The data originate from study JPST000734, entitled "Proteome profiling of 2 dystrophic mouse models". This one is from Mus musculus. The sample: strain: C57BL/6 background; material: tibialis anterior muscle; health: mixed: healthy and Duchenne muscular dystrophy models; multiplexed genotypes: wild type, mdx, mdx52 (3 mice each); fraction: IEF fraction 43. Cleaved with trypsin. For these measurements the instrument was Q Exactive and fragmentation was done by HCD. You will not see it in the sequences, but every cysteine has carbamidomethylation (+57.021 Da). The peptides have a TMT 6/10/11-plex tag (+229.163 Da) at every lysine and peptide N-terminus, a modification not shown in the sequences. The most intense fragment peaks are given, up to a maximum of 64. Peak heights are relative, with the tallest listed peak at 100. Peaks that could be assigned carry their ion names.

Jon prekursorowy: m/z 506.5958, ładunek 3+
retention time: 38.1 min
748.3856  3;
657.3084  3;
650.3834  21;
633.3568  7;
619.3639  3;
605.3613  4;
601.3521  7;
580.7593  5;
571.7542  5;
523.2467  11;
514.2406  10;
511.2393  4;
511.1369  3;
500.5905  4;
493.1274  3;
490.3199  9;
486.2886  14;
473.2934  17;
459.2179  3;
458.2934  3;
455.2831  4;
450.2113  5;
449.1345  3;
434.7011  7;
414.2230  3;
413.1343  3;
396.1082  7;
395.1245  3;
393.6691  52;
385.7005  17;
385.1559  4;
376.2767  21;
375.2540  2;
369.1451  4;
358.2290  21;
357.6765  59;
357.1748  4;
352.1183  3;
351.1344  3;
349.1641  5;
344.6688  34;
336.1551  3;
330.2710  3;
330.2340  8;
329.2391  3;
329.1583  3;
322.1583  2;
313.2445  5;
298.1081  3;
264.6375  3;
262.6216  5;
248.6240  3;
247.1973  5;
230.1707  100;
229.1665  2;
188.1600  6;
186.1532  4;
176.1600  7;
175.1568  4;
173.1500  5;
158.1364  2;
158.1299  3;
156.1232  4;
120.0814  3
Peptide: no confident match